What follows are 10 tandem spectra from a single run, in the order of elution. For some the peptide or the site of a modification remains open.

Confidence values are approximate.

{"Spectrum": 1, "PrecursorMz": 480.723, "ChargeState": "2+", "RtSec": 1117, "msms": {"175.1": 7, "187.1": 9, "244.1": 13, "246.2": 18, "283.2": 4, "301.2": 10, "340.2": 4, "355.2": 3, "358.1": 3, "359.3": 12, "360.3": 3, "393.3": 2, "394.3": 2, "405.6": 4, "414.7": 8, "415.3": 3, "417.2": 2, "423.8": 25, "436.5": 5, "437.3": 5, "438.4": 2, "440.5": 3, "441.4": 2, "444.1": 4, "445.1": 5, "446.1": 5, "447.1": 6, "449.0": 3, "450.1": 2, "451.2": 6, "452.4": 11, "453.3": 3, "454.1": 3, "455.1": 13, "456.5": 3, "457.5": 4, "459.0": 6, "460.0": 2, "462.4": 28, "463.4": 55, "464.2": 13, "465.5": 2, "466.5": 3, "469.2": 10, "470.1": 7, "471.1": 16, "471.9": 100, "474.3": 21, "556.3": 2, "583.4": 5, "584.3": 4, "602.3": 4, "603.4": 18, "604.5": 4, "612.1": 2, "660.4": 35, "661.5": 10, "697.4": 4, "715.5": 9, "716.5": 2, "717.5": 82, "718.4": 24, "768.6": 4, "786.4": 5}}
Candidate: GGEGGEDLAR (confident, 99%)
Modifications: none; Bond coverage: 9 of 9; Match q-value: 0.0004
Peak annotations: 471.9 [p-H2O++], 717.5 [y7], 660.4 [y6], 423.8 [y8++], 718.4 [y7 13C], 474.3 [y4], 603.4 [y5], 246.2 [y2], 244.1 [b3], 359.3 [y3], 452.4 [y9++], 661.5 [y6 13C], 469.2 [b6-H2O], 301.2 [b4], 715.5 [b8], 786.4 [b9], 340.2 [b5-H2O], 602.3 [b7], 283.2 [b4-H2O], 604.5 [y5 13C], 697.4 [b8-H2O], 358.1 [b5], 360.3 [y3 13C], 716.5 [b8 13C]

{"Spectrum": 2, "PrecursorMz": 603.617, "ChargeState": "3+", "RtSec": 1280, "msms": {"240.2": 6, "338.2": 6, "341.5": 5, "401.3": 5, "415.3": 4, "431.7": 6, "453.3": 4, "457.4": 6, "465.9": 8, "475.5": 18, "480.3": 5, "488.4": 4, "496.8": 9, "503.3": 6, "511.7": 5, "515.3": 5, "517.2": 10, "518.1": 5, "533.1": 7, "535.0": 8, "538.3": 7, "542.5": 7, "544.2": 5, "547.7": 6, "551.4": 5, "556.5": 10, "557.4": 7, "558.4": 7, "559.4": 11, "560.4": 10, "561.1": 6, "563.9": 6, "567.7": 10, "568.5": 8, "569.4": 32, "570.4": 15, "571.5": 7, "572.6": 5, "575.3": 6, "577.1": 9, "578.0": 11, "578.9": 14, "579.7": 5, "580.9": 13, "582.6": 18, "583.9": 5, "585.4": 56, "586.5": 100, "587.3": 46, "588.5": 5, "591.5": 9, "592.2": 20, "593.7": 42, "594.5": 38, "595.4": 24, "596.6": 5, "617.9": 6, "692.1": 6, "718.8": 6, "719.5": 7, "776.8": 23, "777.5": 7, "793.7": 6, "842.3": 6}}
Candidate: EKDSDAVDSSEEIKEK (probable, 90%)
Modifications: none; Bond coverage: 5 of 15; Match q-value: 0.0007
Peak annotations: 776.8 [y14++], 475.5 [y8++], 582.6 [y10++ or b11++], 517.2 [y4], 718.8 [y13++], 575.3 [b5], 617.9 [y11++], 240.2 [b2-H2O]

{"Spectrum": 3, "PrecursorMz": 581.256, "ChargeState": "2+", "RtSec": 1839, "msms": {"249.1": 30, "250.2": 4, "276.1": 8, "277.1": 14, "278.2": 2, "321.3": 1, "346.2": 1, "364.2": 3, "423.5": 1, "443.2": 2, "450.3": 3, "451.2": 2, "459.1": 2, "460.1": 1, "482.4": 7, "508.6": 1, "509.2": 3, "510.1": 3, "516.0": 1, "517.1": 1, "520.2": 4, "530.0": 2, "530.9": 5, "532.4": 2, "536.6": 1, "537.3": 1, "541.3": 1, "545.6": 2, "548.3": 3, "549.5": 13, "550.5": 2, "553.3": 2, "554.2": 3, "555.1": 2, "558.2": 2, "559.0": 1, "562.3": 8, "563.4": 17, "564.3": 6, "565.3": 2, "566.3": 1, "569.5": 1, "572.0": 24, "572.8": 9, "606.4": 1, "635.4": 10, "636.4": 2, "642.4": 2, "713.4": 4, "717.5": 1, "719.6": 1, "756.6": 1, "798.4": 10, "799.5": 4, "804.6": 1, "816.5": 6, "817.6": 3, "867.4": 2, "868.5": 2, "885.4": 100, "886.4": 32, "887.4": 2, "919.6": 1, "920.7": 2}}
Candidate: YISYDEDTR (confident, 99%)
Modifications: none; Bond coverage: 5 of 8; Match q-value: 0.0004
Peak annotations: 885.4 [y7], 249.1 [a2], 572.0 [p-H2O++], 277.1 [b2], 798.4 [y6], 635.4 [y5], 276.1 [y2], 520.2 [y4], 799.5 [y6 13C], 364.2 [b3], 509.2 [b4-H2O], 642.4 [b5], 867.4 [y7-H2O], 443.2 [y7++], 636.4 [y5 13C]

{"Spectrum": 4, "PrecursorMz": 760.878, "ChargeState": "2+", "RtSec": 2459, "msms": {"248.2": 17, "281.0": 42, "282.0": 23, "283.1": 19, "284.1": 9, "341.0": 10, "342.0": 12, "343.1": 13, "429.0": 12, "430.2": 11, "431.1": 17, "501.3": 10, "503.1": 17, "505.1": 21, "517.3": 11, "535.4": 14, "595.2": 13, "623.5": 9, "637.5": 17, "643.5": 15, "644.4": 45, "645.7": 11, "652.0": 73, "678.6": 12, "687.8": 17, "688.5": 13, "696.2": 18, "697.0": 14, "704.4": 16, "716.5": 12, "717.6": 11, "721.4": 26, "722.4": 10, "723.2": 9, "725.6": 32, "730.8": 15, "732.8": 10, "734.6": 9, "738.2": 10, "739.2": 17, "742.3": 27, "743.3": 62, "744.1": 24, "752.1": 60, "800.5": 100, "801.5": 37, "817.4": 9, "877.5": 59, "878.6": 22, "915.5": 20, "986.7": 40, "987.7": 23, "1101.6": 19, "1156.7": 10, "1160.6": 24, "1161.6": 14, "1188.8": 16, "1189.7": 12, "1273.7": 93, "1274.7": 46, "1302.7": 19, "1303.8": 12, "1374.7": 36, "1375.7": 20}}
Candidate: AFNSDADRPWITK (confident, 99%)
Modifications: none; Bond coverage: 11 of 12; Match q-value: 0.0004
Peak annotations: 800.5 [y6], 1273.7 [b11], 652.0 [y11++], 752.1 [p-H2O++], 877.5 [b8], 1274.7 [b11 13C], 644.4 [y5], 986.7 [y8], 801.5 [y6 13C], 1374.7 [b12], 725.6 [y12++], 721.4 [b7], 1160.6 [b10], 987.7 [y8 13C], 878.6 [b8 13C], 1375.7 [b12 13C], 915.5 [y7], 1101.6 [y9], 1302.7 [y11], 637.5 [b11++], 248.2 [y2], 704.4 [b7-NH3], 1188.8 [y10], 1161.6 [b10 13C], 535.4 [b5], 595.2 [y10++], 1303.8 [y11 13C], 1189.7 [y10 13C], 517.3 [b5-H2O], 722.4 [b7 13C]

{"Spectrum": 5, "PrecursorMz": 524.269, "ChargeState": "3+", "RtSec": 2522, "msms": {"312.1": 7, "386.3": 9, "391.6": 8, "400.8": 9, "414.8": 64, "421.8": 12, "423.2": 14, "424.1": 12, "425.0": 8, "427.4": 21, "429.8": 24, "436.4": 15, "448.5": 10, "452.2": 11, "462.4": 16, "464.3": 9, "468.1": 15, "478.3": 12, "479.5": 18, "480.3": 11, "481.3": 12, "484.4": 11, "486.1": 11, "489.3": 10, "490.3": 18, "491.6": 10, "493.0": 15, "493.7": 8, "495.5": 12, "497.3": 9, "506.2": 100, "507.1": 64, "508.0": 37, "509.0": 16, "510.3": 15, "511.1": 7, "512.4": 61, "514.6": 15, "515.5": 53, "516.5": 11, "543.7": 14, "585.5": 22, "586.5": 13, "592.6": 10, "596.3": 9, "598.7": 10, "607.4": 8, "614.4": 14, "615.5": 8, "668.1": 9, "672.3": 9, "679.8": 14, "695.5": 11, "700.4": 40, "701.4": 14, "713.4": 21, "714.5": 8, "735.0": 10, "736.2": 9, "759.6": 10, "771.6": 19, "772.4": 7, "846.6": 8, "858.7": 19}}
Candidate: EVEQGAVSADPEVLK (confident, 99%)
Modifications: none; Bond coverage: 5 of 14; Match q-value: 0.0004
Peak annotations: 700.4 [y6], 429.8 [y8++], 585.5 [y5], 713.4 [b7], 858.7 [y8], 771.6 [y7], 479.5 [y9++], 436.4 [b9++], 701.4 [y6 13C], 614.4 [b6], 386.3 [y7++], 400.8 [b8++], 714.5 [b7 13C], 772.4 [y7 13C]

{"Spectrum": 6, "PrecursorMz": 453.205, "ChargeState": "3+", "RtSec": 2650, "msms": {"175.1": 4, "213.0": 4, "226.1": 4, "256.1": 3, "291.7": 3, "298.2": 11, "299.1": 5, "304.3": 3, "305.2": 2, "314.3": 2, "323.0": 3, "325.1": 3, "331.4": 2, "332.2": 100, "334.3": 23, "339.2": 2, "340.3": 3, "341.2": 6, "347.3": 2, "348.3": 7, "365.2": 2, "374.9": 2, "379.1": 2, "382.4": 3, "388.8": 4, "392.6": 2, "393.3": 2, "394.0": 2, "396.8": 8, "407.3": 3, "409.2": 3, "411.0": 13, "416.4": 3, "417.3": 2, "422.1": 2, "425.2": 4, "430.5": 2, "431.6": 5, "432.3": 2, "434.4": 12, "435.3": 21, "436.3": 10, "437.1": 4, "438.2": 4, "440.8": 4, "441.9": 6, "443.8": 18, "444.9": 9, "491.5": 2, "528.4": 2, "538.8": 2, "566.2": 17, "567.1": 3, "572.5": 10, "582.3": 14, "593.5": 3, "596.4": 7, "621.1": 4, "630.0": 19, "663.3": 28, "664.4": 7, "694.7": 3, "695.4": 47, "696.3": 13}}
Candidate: VDDHDIPDFER (confident, 99%)
Modifications: none; Bond coverage: 7 of 10; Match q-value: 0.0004
Peak annotations: 332.2 [y5++], 695.4 [b6], 663.3 [y5], 630.0 [y10++], 566.2 [y4], 582.3 [b5], 696.3 [b6 13C], 572.5 [y9++], 396.8 [b7++], 664.4 [y5 13C], 175.1 [y1], 567.1 [y4 13C], 304.3 [y2]

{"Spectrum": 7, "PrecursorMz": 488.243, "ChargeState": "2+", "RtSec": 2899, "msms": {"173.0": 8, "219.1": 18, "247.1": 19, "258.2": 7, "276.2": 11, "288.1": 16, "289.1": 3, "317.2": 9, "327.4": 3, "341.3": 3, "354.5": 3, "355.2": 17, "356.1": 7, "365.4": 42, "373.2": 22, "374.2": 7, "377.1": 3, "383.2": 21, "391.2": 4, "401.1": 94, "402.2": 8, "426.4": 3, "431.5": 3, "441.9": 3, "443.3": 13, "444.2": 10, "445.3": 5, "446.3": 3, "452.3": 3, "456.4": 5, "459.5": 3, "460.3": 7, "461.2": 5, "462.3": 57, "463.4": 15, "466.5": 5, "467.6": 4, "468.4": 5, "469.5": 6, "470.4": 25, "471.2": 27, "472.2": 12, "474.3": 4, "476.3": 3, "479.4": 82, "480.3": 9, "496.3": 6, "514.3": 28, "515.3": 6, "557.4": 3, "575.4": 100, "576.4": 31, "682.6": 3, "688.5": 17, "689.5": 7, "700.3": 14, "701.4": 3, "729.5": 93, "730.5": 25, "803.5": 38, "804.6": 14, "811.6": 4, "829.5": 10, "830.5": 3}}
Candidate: GDDILWEK (confident, 99%)
Modifications: none; Bond coverage: 6 of 7; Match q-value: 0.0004
Peak annotations: 575.4 [y4], 401.1 [b4], 479.4 [p-H2O++], 462.3 [y3], 803.5 [y6], 576.4 [y4 13C], 514.3 [b5], 373.2 [a4], 383.2 [b4-H2O], 688.5 [y5], 288.1 [b3], 463.4 [y3 13C], 804.6 [y6 13C], 700.3 [b6], 276.2 [y2], 829.5 [b7], 402.2 [b4 13C], 173.0 [b2], 689.5 [y5 13C], 258.2 [y2-H2O], 515.3 [b5 13C], 496.3 [b5-H2O], 830.5 [b7 13C], 701.4 [b6 13C]

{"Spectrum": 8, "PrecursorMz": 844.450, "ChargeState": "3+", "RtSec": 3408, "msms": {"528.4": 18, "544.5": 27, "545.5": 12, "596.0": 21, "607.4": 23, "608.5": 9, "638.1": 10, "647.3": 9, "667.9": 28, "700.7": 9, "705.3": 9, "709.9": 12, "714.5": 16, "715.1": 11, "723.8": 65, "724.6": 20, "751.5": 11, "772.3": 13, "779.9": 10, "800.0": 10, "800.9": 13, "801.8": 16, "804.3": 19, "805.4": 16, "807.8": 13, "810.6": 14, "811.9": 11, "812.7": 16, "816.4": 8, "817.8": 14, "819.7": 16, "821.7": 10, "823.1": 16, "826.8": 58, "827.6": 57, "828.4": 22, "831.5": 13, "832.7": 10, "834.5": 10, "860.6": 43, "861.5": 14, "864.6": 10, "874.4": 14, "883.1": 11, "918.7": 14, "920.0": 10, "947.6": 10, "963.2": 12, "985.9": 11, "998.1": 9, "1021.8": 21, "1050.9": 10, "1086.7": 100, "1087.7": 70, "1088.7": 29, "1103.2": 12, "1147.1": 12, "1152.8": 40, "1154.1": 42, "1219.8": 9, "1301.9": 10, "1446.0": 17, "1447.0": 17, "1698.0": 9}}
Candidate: VKTYEAIIKGDNIPEPGVPESFK (probable, 90%)
Modifications: none; Bond coverage: 7 of 22; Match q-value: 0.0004
Peak annotations: 1086.7 [y10], 1087.7 [y10 13C], 723.8 [b13++], 860.6 [y8], 1152.8 [y21++], 607.4 [y5], 1446.0 [b13], 1447.0 [b13 13C], 861.5 [y8 13C], 918.7 [b8], 807.8 [y15++], 772.3 [b14++], 963.2 [b18++], 638.1 [y18+++], 608.5 [y5 13C]

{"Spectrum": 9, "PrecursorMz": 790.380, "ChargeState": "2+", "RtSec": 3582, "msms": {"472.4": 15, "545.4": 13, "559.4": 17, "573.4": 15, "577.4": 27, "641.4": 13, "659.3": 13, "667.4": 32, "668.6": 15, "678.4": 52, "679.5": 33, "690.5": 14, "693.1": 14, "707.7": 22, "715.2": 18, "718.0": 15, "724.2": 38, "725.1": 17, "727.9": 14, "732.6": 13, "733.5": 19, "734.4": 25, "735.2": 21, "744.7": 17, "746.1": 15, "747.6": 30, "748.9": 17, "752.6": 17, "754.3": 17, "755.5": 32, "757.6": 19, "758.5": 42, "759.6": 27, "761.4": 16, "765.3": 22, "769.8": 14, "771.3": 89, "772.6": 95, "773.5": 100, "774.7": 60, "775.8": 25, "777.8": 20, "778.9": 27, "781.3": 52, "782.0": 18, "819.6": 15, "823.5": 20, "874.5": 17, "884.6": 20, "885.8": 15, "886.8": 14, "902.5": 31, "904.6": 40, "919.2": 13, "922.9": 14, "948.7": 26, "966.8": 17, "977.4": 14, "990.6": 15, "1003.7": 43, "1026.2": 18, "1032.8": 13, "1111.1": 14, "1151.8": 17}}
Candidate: SNDIM[+15.9949]VLLTEGKED (probable, 90%)
Modifications: oxidation on M5; Bond coverage: 3 of 13; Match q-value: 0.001
Peak annotations: 678.4 [y6], 781.3 [p-H2O++], 1003.7 [y9], 904.6 [y8], 902.5 [b8], 577.4 [y5 or b5], 884.6 [b8-H2O], 559.4 [b5-H2O or y5-H2O], 659.3 [b6-NH3]

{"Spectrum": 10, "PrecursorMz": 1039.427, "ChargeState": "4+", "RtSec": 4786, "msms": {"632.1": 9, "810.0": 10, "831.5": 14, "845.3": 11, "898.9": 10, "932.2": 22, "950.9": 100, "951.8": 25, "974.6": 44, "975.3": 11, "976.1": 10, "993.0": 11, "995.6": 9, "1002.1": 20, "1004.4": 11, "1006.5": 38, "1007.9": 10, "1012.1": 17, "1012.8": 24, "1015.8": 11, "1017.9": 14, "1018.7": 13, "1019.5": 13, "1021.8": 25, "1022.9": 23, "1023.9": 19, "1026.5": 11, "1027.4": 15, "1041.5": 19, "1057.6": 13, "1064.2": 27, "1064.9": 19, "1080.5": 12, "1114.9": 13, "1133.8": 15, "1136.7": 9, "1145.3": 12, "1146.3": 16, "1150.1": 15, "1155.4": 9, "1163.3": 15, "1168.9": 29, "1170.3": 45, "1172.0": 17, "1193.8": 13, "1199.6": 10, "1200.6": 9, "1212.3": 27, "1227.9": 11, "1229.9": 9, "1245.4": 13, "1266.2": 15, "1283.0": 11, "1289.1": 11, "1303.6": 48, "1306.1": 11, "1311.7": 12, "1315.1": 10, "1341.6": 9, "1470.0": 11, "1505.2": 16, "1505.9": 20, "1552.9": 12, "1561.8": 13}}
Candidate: QKFDEESGELVADEDEFSDGFDDFDAAIDAQADDGIND (possible, 60%) / something else (possible, 40%)
Peak annotations: 1505.2 [b27++], 1561.8 [b28++], 1245.4 [b22++ or b11-NH3], 632.1 [b11++]

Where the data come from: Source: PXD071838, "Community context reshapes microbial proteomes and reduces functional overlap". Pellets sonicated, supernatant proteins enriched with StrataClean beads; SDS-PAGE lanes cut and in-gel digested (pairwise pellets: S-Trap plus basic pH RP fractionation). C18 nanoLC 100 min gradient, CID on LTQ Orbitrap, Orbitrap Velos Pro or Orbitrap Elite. The proteins had been digested by trypsin. Peptide fragmentation: CID. The fragment scans are low resolution (about ±0.5 m/z).